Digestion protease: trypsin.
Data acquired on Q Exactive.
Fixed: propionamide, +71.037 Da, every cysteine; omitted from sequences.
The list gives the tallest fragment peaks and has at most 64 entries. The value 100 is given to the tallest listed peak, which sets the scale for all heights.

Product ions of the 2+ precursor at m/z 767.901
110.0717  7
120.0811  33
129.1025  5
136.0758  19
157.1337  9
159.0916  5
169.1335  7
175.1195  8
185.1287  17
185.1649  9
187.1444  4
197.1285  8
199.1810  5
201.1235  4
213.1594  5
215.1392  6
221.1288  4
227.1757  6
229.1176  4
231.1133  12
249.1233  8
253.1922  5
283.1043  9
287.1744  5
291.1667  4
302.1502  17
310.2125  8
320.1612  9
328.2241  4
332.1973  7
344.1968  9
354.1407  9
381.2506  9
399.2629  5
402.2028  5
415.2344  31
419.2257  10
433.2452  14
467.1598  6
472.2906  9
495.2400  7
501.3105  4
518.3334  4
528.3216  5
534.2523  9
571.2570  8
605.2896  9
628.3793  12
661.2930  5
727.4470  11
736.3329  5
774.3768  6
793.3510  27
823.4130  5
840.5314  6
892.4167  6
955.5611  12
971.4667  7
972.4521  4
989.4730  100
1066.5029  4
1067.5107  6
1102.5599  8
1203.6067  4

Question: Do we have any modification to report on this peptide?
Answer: Negative.

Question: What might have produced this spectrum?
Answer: LAFTLPVGMADQSGK, probability 99%

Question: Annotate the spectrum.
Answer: immonium F (120.0811) | y1-18 (129.1025) | a2 (157.1337) | int(PV-28) (169.1335) | b2 (185.1287) | int(TL-28) (187.1444) | int(PV) (197.1285) | int(TL) (215.1392) | int(FT-28) (221.1288) | int(FT-18) (231.1133) | int(FT) (249.1233) | y3 (291.1667) | int(AFT-18) (302.1502) | int(LPV) (310.2125) | int(AFT) (320.1612) | b3 (332.1973) | y4-17 (402.2028) | b4-18 (415.2344) | y4 (419.2257) | b4 (433.2452) | y10^2 (495.2400) | b5-18 (528.3216) | y5 (534.2523) | int(PVGMAD) (571.2570) | y6 (605.2896) | y7 (736.3329) | y8 (793.3510) | y9 (892.4167) | y10-18 (971.4667) | y10-17 (972.4521) | y10 (989.4730) | y11 (1102.5599) | y12 (1203.6067)

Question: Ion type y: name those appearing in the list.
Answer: y3, y4, y5, y6, y7, y8, y9, y10, y11 and y12.

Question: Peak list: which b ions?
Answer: b2, b3 and b4.